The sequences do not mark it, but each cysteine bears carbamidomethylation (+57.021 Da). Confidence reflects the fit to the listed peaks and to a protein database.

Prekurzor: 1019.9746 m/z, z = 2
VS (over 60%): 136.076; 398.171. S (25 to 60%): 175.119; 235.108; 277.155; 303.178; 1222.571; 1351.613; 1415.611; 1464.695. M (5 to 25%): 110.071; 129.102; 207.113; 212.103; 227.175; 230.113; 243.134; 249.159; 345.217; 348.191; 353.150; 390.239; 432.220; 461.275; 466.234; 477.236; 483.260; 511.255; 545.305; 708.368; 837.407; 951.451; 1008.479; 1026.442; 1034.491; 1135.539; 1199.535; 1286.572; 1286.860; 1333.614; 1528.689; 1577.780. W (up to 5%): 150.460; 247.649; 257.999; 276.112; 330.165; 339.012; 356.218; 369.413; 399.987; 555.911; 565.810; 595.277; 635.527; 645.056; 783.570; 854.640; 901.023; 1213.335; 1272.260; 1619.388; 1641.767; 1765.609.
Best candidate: YAYLLESTM[Oxidation]NEYIEQR
Confidence: high
Modified residues: oxidation on M9 | Error: -0.3 ppm | Matched intensity: 82% | Cleavages seen: 13 of 15
Annotation: 136.076 = Imm-Y; 175.119 = y1; 207.113 = a2; 227.175 = internal-LL; 235.108 = b2; 243.134 = internal-LE; 249.159 = internal-YL-CO; 277.155 = internal-YL; 303.178 = y2; 330.165 = internal-LES; 348.191 = internal-AYL; 356.218 = internal-LLE; 390.239 = internal-YLL; 398.171 = b3; 432.220 = y3; 461.275 = internal-AYLL; 483.260 = a4; 511.255 = b4; 545.305 = y4; 708.368 = y5; 837.407 = y6; 951.451 = y7; 1034.491 = y8-CH4SO; 1135.539 = y9-CH4SO; 1199.535 = y9; 1222.571 = y10-CH4SO; 1286.572 = y10; 1351.613 = y11-CH4SO; 1415.611 = y11; 1464.695 = y12-CH4SO; 1528.689 = y12; 1577.780 = y13-CH4SO; 1641.767 = y13

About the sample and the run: The biological source of the sample is Homo sapiens. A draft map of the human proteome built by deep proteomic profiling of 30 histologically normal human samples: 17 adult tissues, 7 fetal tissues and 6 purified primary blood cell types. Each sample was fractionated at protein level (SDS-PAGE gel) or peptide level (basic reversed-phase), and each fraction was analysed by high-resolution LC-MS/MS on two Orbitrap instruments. Conditions of this sample: clinical group: histologically normal; time: adult; material: frontal cortex; extract: SDS-PAGE gel protein fractionation; method: gel fractionation, LTQ Orbitrap Elite; fraction: 08. The proteins had been digested by trypsin. How were the ions fragmented? By HCD.